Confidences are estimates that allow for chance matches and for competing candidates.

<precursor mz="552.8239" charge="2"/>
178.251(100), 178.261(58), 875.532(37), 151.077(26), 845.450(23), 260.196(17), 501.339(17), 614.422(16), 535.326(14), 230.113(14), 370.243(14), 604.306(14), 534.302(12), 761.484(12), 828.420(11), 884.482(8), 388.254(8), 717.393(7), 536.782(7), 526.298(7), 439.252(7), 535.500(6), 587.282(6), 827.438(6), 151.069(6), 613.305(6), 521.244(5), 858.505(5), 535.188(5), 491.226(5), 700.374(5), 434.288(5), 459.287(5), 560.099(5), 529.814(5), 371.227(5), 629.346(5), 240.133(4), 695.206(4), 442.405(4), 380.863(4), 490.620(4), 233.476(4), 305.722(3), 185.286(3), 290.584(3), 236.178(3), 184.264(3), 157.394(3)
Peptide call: TQNFLIQKI - 99%
Formula: C51H85N13O14
Theoretical neutral mass: 1103.6339 Da
Explained intensity: 40%
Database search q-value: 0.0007
Protein match: B-cell lymphoma/leukemia 10 (BCL10, O95999)
Protein positions: 91-99
Organism: Homo sapiens
Neutral mass: 1103.633 Da
Order not fixed by the main ion series: T1-Q2, K8-I9
Peak identities:
| m/z | ion |
|---|---|
| 260.196 | y2 |
| 388.254 | y3 |
| 501.339 | y4 |
| 614.422 | y5 |
| 761.484 | y6 |
| 875.532 | y7 |
| 230.113 | b2 |
| 491.226 | b4 |
| 604.306 | b5 |
| 717.393 | b6 |
| 845.450 | b7 |
| 370.243 | y3-18 |
| 371.227 | y3-17 |
| 858.505 | y7-17 |
| 587.282 | b5-17 |
| 700.374 | b6-17 |
| 827.438 | b7-18 |
| 828.420 | b7-17 |

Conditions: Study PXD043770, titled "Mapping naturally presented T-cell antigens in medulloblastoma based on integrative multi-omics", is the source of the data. Source organism: Homo sapiens. Experimental condition: material: brain tumor tissue; clinical group: medulloblastoma; extract: HLA class I immunoprecipitation (W6/32). Enzyme field: none; sample not digested. Peptides were fragmented with CID and the spectra were recorded on Orbitrap Fusion Lumos.